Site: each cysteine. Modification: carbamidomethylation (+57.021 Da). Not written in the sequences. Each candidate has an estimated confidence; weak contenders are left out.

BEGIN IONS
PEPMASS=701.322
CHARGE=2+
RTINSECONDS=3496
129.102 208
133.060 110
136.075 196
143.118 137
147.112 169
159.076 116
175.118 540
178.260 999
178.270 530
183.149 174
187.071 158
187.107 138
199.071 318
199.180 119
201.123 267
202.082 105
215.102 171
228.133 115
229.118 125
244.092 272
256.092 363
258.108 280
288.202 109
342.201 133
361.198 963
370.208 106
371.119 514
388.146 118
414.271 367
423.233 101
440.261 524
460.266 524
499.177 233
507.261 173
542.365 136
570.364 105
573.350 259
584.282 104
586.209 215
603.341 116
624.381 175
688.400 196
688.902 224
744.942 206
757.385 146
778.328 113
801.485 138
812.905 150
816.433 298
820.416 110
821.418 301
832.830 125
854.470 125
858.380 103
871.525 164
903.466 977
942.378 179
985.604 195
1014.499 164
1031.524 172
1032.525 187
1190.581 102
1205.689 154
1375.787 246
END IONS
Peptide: TN[Ammonia-loss]GDQSDQLVWR [moderate]
Peak labels: 903.466 y7 | 361.198 y2 | 175.118 y1 | 460.266 y3 | 371.119 b4 | 256.092 b3 | 199.071 b2 | 816.433 y6 | 573.350 y4 | 499.177 b5 | 586.209 b6 | 1032.525 y8 isotope | 942.378 b9 | 507.261 y8-H2O^2+ | 1031.524 y8 | 1014.499 y8-NH3 | 388.146 internal-GDQS

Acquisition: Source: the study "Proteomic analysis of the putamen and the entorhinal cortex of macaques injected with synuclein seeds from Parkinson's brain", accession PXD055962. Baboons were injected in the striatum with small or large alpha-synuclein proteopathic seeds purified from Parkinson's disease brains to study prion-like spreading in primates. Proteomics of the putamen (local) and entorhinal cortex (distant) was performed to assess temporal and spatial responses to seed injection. Sample conditions: organism: Papio (baboon). The digestion used trypsin. The instrument was Orbitrap Fusion Lumos, and the fragmentation method was HCD.